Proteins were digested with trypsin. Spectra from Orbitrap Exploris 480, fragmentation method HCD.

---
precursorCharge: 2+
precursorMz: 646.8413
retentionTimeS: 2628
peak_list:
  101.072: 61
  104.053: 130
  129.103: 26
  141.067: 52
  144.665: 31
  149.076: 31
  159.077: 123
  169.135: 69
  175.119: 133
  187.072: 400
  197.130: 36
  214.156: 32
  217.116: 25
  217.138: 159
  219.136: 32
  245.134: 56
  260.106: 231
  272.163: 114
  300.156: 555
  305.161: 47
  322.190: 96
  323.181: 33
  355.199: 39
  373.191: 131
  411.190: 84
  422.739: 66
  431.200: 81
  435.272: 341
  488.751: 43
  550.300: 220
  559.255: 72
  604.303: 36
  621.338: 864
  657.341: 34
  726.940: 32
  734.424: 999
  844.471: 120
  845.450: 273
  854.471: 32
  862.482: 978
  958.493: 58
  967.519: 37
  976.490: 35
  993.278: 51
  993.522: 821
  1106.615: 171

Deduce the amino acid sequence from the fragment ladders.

The uncharged mass of the precursor at m/z 646.8413 (2+) is 1291.668 Da.

Reading the y ions from the C-terminus, with water plus a proton (19.018) as the start:
y1 175.119: +156.101 = R
y2 322.190: +147.071 = F
y3 435.272: +113.082 = L/I
y4 550.300: +115.028 = D
y5 621.338: +71.038 = A
y6 734.424: +113.086 = L/I
y7 862.482: +128.058 = Q
y8 993.522: +131.040 = M
y9 1106.615: +113.093 = L/I
From the end of the y ladder to the whole peptide (MH+): 186.06 = perhaps W, or A + D, or E + G (order unknown)

b series | from N-terminus | start H+ (1.007):
b ion 187.072: +186.065 = perhaps W, or A + D, or E + G (order unknown)
b ion 300.156: +113.084 = L/I
b ion 431.200: +131.044 = M
b ion 559.255: +128.055 = Q

So far the sequence reads <186.065>LMQLADLFR, with masses in place of the unread parts. L stands for leucine or isoleucine, which have the same mass.

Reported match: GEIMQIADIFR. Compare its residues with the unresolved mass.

186.065: GE, 186.064 by calculation
Calculated mass 1291.659 Da; observed 1291.668 Da.

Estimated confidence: 0.99
Explained peaks: 101.07 (imm Q) | 104.05 (imm M) | 159.08 (a2) | 175.12 (y1) | 187.07 (b2) | 217.14 (internal-IM-CO) | 245.13 (internal-IM) | 260.11 (internal-MQ) | 272.16 (a3) | 300.16 (b3) | 305.16 (y2-NH3) | 322.19 (y2) | 373.19 (internal-IMQ) | 422.74 (y7-H2O++) | 431.20 (b4) | 435.27 (y3) | 488.75 (y8-NH3++) | 550.30 (y4) | 559.26 (b5) | 604.30 (y5-NH3) | 621.34 (y5) | 734.42 (y6) | 844.47 (y7-H2O) | 845.45 (y7-NH3) | 862.48 (y7) | 976.49 (y8-NH3) | 993.52 (y8) | 1106.62 (y9)